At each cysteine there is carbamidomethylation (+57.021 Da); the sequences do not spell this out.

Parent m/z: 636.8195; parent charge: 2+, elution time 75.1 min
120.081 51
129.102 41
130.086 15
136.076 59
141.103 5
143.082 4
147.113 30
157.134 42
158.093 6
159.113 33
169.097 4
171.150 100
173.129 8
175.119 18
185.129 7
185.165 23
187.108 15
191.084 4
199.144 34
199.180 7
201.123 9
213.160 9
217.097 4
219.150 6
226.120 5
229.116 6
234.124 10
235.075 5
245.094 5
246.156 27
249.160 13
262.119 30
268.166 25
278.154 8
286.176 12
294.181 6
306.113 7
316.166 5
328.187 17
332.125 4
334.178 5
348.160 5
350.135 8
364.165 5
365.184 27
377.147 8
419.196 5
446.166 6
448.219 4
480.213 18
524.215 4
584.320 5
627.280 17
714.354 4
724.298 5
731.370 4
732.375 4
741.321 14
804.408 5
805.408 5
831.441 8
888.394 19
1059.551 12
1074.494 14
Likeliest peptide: VVSVFNFDSMK
Confidence: 99%
Mass error: +1.9 ppm
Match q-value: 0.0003
From protein: Peptidase, M24 family protein (TDE_1482, Q73MM6)
Stretches of unproven order: none
Peaks accounted for:
- 120.081: immonium F
- 129.102: y1-H2O
- 130.086: y1-NH3
- 147.113: y1
- 159.113: internal VS-CO
- 169.097: internal VS-H2O
- 171.150: a2
- 187.108: internal VS
- 199.144: b2
- 234.124: internal FN-CO
- 262.119: internal FN
- 268.166: b3-H2O
- 278.154: y2
- 286.176: b3
- 316.166: internal SVF-H2O
- 332.125: internal FDS-H2O
- 334.178: internal SVF
- 348.160: y3-NH3
- 350.135: internal FDS
- 365.184: y3
- 377.147: internal NFD
- 448.219: internal SVFN
- 480.213: y4
- 524.215: internal FNFD
- 627.280: y5
- 724.298: y6-NH3
- 741.321: y6
- 888.394: y7
- 1074.494: y9

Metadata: The biological material was derived from Treponema denticola ATCC 35405. Sample details: strain: ATCC 35405. Proteolysis was carried out with trypsin. Acquisition details: instrument Q Exactive, fragmentation HCD.